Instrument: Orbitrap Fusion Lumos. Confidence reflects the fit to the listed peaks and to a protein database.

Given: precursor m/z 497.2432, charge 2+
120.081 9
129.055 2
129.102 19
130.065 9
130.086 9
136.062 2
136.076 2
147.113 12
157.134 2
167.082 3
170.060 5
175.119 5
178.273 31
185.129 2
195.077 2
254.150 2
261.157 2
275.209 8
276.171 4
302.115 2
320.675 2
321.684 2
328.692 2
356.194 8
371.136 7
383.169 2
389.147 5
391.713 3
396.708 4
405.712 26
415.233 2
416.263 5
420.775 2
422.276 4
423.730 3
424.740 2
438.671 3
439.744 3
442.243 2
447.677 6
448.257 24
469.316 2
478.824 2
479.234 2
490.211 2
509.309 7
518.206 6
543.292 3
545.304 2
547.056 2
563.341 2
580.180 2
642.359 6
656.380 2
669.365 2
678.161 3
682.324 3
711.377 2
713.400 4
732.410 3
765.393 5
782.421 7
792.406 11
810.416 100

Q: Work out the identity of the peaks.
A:
m/z 120.08: Imm-F
m/z 129.10: y1-H2O
m/z 130.09: y1-NH3
m/z 147.11: y1
m/z 275.21: y2
m/z 328.69: y5++
m/z 391.71: y7-H3PO4++
m/z 422.28: y3
m/z 448.26: precursor-H3PO4++
m/z 509.31: y4
m/z 656.38: y5
m/z 713.40: y6
m/z 782.42: y7-H3PO4

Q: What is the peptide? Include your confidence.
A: {"LS[Phospho]GFSFKK": 0.99}

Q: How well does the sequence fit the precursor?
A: The deviation from the calculated m/z of 497.2439 is -1.4 ppm.